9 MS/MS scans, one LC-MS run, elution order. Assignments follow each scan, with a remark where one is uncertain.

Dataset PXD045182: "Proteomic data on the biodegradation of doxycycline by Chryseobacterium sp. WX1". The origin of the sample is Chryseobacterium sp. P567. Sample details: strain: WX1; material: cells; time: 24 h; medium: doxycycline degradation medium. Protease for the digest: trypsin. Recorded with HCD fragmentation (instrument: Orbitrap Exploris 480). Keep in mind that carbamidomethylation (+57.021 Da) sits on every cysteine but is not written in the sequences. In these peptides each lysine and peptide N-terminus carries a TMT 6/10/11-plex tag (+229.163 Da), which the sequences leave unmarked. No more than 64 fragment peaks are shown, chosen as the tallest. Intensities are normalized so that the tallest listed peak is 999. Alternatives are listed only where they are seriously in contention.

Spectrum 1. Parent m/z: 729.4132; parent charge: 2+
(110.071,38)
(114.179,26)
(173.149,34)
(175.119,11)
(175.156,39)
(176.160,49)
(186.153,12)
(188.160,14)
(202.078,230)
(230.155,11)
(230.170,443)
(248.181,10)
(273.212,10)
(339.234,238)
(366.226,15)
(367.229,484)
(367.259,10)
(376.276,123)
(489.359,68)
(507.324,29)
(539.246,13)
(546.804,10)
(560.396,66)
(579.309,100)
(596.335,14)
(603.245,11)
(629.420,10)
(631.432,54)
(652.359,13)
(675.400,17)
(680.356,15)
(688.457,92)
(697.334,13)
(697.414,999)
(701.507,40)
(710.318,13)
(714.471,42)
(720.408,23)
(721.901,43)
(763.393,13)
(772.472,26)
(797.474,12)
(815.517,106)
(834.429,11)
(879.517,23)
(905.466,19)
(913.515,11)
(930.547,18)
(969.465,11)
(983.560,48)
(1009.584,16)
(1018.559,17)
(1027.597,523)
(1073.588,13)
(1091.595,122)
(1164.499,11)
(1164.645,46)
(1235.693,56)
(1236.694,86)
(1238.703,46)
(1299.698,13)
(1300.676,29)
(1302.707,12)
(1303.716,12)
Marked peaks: {"y1": 376.276, "y2": 489.359, "y3": 560.396, "y4": 631.432, "y6": 879.517, "y8": 1091.595, "b1": 367.229, "b3": 579.309, "b4": 680.356, "b7": 969.465, "y5-CH4SO": 714.471, "y6-CH4SO": 815.517, "y7-CH4SO": 930.547, "y8-CH4SO": 1027.597, "y8-H2O": 1073.588, "b5-CH4SO": 763.393, "b6-CH4SO": 834.429, "b7-CH4SO": 905.466, "a1": 339.234, "a4": 652.359, "precursor-CH4SO++": 697.414, "precursor-H2O++": 720.408, "internal-PDTM[Oxidation]AA": 603.245, "imm(H)": 110.071, "tag ion": 230.170}
Suggested sequence: HPDTM[Oxidation]AAIK
Estimated confidence: 99%
Share of listed intensity explained: 75%

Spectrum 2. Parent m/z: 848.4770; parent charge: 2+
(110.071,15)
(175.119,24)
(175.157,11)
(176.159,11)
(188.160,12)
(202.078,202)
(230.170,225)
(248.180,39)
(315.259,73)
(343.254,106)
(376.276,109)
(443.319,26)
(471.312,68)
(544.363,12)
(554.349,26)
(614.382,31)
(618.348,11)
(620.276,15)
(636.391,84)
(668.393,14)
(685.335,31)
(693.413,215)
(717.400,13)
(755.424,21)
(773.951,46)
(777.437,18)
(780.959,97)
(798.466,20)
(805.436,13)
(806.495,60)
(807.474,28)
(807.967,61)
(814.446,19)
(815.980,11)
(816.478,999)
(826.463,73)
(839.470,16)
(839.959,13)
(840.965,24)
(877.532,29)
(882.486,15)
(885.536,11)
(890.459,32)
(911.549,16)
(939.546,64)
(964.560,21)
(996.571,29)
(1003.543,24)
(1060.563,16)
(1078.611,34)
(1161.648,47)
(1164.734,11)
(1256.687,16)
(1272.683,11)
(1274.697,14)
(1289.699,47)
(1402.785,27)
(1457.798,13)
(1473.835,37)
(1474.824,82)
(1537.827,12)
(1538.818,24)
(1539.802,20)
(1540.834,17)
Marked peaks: {"y1": 376.276, "y3": 636.391, "y4": 693.413, "y5": 806.495, "y6": 877.532, "y7": 964.560, "y8": 1078.611, "b1": 343.254, "b2": 471.312, "b3": 618.348, "b6": 890.459, "b7": 1003.543, "b8": 1060.563, "y9-CH4SO": 1161.648, "y10-CH4SO": 1289.699, "b3-CH4SO": 554.349, "b4-CH4SO": 668.393, "b5-CH4SO": 755.424, "b6-CH4SO": 826.463, "b7-CH4SO": 939.546, "b8-CH4SO": 996.571, "b10-CH4SO": 1256.687, "a1": 315.259, "a2": 443.319, "precursor-CH4SO++": 816.478, "precursor-H2O++": 839.470, "precursor-NH3++": 839.959, "tag ion": 230.170}
Suggested sequence: IQM[Oxidation]NSAIGPYK
Estimated confidence: 99%
Share of listed intensity explained: 70%

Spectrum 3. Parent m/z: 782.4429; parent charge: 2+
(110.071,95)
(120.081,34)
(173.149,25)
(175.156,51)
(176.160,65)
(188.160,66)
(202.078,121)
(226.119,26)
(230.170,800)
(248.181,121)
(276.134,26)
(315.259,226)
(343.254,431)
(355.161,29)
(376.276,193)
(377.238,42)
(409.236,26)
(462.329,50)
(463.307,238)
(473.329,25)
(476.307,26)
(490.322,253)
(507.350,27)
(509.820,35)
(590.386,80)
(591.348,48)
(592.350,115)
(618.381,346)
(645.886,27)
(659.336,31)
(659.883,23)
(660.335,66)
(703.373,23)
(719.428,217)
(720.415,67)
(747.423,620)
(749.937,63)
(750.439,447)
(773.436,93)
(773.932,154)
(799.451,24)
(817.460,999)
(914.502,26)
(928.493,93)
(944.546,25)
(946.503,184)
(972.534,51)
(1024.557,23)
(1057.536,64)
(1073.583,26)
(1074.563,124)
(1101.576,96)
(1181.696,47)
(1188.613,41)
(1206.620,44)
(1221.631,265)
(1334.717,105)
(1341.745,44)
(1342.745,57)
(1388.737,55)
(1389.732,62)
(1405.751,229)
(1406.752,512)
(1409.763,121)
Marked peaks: {"y1": 376.276, "y2": 463.307, "y3": 592.350, "y4": 720.415, "y5": 817.460, "y5++": 409.236, "y6": 946.503, "y7": 1074.563, "y8": 1221.631, "b1": 343.254, "b2": 490.322, "b3": 618.381, "b4": 747.423, "b6": 972.534, "b7": 1101.576, "b8": 1188.613, "y5-H2O": 799.451, "y6-H2O": 928.493, "y7-NH3": 1057.536, "a1": 315.259, "a2": 462.329, "a3": 590.386, "a4": 719.428, "a6": 944.546, "a7": 1073.583, "precursor-H2O++": 773.436, "precursor-NH3++": 773.932, "internal-PQ": 226.119, "internal-FQ": 276.134, "internal-QEP": 355.161, "imm(F)": 120.081, "tag ion": 230.170}
Suggested sequence: LFQEPQESK
Estimated confidence: 99%
Share of listed intensity explained: 69%

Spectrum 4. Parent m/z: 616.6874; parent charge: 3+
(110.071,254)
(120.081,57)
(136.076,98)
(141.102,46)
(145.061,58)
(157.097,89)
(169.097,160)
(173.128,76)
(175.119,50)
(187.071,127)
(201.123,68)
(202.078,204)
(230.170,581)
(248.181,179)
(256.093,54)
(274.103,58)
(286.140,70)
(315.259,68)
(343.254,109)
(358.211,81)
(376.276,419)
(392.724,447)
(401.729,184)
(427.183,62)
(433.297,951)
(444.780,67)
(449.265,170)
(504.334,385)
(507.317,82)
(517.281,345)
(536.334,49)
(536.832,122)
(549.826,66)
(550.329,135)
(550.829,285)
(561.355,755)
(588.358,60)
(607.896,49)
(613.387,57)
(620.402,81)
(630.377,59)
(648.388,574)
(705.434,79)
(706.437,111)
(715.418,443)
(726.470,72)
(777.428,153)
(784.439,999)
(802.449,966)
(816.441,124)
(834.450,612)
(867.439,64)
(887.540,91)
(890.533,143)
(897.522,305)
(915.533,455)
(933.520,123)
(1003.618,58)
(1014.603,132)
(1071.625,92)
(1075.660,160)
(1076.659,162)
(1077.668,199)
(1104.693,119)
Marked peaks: {"y1": 376.276, "y2": 433.297, "y3": 504.334, "y4": 561.355, "y5": 648.388, "y6": 777.428, "y7": 834.450, "y8": 933.520, "b3": 517.281, "b5": 715.418, "b6": 802.449, "b7": 915.533, "b8": 1014.603, "b9": 1071.625, "y5-H2O": 630.377, "y7-H2O": 816.441, "b6-H2O": 784.439, "b7-H2O": 897.522, "a7": 887.540, "internal-SG": 145.061, "internal-VG": 157.097, "internal-SI-CO": 173.128, "internal-GE": 187.071, "internal-SI": 201.123, "internal-GES-H2O": 256.093, "internal-GES": 274.103, "internal-GEV": 286.140, "tag ion": 230.170}
Suggested sequence: TGEVVSIVGESGAGK
Estimated confidence: 99%
Share of listed intensity explained: 68%

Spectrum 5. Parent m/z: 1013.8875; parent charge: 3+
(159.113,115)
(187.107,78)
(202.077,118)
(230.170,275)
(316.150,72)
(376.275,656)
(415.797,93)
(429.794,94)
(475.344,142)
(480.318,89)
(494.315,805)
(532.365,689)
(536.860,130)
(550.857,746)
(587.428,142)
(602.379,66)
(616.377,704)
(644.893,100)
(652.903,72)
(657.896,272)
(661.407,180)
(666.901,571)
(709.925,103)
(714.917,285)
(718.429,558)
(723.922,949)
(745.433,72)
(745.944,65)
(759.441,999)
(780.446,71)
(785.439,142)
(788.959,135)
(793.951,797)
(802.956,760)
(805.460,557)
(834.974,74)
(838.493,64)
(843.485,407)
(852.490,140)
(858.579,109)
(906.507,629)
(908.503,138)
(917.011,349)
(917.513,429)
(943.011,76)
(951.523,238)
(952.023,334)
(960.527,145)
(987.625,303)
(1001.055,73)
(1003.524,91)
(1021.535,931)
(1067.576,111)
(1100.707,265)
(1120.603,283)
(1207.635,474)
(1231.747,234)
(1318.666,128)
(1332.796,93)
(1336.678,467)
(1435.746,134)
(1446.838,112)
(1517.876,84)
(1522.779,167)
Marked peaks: {"y1": 376.275, "y2": 475.344, "y3": 532.365, "y4": 661.407, "y5": 718.429, "y6": 805.460, "y7": 906.507, "y8": 1021.535, "y9": 1120.603, "y10": 1207.635, "y11": 1336.678, "y12": 1435.746, "y13": 1522.779, "b1": 587.428, "b4": 858.579, "b4++": 429.794, "b5": 987.625, "b5++": 494.315, "b6": 1100.707, "b6++": 550.857, "b7": 1231.747, "b7++": 616.377, "b8": 1332.796, "b8++": 666.901, "b9": 1446.838, "b9++": 723.922, "b10": 1517.876, "b10++": 759.441, "b11++": 802.956, "b12++": 852.490, "b13++": 917.011, "b14++": 960.527, "b16++": 1067.576, "y8-H2O": 1003.524, "y11-H2O": 1318.666, "b8-H2O++": 657.896, "b9-H2O++": 714.917, "b11-H2O++": 793.951, "b12-H2O++": 843.485, "b13-NH3++": 908.503, "b14-H2O++": 951.523, "b14-NH3++": 952.023, "b15-H2O++": 1001.055, "internal-SV-CO": 159.113, "internal-SV": 187.107, "internal-SVE": 316.150, "tag ion": 230.170, "b13++ isotope": 917.513}
Suggested sequence: KTGIEIMTNASVESVDTSGEGVK
Estimated confidence: 99%
Share of listed intensity explained: 92%

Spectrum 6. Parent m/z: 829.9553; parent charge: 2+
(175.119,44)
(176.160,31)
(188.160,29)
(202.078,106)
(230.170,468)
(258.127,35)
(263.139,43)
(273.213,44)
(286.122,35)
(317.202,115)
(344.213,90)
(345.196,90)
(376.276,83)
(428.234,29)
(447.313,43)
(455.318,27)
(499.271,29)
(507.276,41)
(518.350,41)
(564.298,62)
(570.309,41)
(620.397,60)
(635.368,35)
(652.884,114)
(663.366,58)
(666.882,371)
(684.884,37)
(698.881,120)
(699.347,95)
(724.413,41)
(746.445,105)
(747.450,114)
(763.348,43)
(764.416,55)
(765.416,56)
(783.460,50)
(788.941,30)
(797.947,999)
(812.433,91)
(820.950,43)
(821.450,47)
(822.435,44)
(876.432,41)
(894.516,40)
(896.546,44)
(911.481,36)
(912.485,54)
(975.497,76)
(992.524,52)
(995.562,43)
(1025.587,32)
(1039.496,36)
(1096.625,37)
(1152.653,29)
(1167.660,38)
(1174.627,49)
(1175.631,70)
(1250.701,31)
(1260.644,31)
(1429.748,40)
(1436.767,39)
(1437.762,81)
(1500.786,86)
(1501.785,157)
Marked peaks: {"y1": 175.119, "b6-NH3": 724.413, "b8-H2O": 911.481, "b8-NH3": 912.485, "precursor-H2O++": 820.950, "precursor-NH3++": 821.450, "tag ion": 230.170}
Suggested sequence: GLGAVNMGEAELIR
Estimated confidence: 60%

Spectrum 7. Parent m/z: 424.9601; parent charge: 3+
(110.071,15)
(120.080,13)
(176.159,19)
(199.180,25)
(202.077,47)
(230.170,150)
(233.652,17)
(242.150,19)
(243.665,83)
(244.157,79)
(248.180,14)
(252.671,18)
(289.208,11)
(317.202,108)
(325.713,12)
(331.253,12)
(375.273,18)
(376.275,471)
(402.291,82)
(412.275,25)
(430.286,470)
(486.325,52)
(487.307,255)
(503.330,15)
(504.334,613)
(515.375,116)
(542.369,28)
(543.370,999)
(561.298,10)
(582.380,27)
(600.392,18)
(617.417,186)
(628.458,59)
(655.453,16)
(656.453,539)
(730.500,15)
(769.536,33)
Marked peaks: {"y1": 376.275, "y2": 504.334, "y2++": 252.671, "y3": 617.417, "y4": 730.500, "b1": 317.202, "b2": 430.286, "b3": 543.370, "b4": 656.453, "b5": 769.536, "y2-H2O": 486.325, "y2-NH3": 487.307, "y2-NH3++": 244.157, "y3-NH3": 600.392, "b2-H2O": 412.275, "a1": 289.208, "a2": 402.291, "a3": 515.375, "a4": 628.458, "internal-LQ": 242.150, "tag ion": 230.170}
Suggested sequence: SLLLLQK
Estimated confidence: 99%
Share of listed intensity explained: 92%

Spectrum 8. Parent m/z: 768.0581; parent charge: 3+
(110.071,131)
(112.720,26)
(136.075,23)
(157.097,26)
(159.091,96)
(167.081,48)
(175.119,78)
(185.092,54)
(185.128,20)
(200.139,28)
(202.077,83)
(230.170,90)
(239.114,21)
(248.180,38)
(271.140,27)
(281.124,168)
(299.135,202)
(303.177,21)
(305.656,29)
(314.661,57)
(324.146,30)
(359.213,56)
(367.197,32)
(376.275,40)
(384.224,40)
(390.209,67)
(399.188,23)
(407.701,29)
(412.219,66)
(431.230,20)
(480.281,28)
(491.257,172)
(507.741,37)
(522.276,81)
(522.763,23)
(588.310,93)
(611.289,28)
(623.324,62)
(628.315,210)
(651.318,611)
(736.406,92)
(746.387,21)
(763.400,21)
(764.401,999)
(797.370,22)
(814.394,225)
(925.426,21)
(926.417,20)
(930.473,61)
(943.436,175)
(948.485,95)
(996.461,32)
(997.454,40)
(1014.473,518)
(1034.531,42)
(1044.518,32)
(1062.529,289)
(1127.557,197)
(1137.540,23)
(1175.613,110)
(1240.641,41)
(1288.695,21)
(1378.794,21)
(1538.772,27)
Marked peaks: {"y1": 175.119, "y2": 303.177, "y3": 390.209, "y4": 491.257, "y5": 628.315, "y5++": 314.661, "y6": 814.394, "y6++": 407.701, "y7": 943.436, "y8": 1014.473, "y8++": 507.741, "y9": 1127.557, "y10": 1240.641, "y13": 1538.772, "b1": 359.213, "b2": 522.276, "b3": 651.318, "b4": 764.401, "b6": 948.485, "b7": 1062.529, "b8": 1175.613, "b9": 1288.695, "y5-NH3": 611.289, "y5-H2O++": 305.656, "y6-NH3": 797.370, "y6-NH3++": 399.188, "y7-H2O": 925.426, "y7-NH3": 926.417, "y8-H2O": 996.461, "y8-NH3": 997.454, "b4-H2O": 746.387, "b6-H2O": 930.473, "b7-H2O": 1044.518, "a3": 623.324, "a4": 736.406, "a7": 1034.531, "internal-PS-CO": 157.097, "internal-PS-H2O": 167.081, "internal-PS": 185.092, "internal-IA": 185.128, "internal-HT": 239.114, "internal-PSN-H2O": 281.124, "internal-PSN": 299.135, "internal-WH": 324.146, "internal-IPSN": 412.219, "imm(H)": 110.071, "imm(Y)": 136.075, "imm(W)": 159.091, "tag ion": 230.170}
Suggested sequence: EYEIPSNLIAEWHTSQR
Estimated confidence: 99%
Share of listed intensity explained: 91%

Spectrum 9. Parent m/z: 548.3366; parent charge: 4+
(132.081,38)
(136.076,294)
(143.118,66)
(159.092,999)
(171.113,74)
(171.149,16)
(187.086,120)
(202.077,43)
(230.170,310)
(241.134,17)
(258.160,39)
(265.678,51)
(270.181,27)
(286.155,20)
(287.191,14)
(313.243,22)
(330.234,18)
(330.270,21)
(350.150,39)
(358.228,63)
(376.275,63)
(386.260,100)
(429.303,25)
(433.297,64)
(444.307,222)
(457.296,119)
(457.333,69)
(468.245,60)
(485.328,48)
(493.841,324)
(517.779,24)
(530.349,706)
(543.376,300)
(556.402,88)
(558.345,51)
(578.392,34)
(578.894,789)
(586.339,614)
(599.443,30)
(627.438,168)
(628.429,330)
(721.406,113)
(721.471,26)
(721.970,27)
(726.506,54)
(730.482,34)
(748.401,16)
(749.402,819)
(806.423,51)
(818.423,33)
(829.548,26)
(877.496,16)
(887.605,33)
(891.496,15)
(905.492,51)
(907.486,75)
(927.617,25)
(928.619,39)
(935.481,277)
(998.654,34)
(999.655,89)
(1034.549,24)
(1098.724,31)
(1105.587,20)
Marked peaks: {"y1": 376.275, "y2": 433.297, "y3": 530.349, "y3++": 265.678, "y4": 887.605, "y4++": 444.307, "y5++": 493.841, "y6++": 543.376, "y7++": 578.894, "y8++": 628.429, "y9++": 721.471, "b1": 287.191, "b2": 358.228, "b3": 457.296, "b4": 586.339, "b5": 749.402, "b6": 935.481, "b7": 1034.549, "b8": 1105.587, "y5-NH3++": 485.328, "a2": 330.234, "a3": 429.303, "a4": 558.345, "a5": 721.406, "a6": 907.486, "internal-AV-CO": 143.118, "internal-AV": 171.113, "internal-WV-CO": 258.160, "internal-VAV": 270.181, "internal-WV": 286.155, "internal-YW": 350.150, "internal-VK": 457.333, "internal-VVK": 556.402, "internal-AVVK": 627.438, "imm(Y)": 136.076, "imm(W)": 159.092, "tag ion": 230.170, "y9++ isotope": 721.970}
Suggested sequence: GAVEYWVAVVKPGK
Estimated confidence: 99%
Share of listed intensity explained: 88%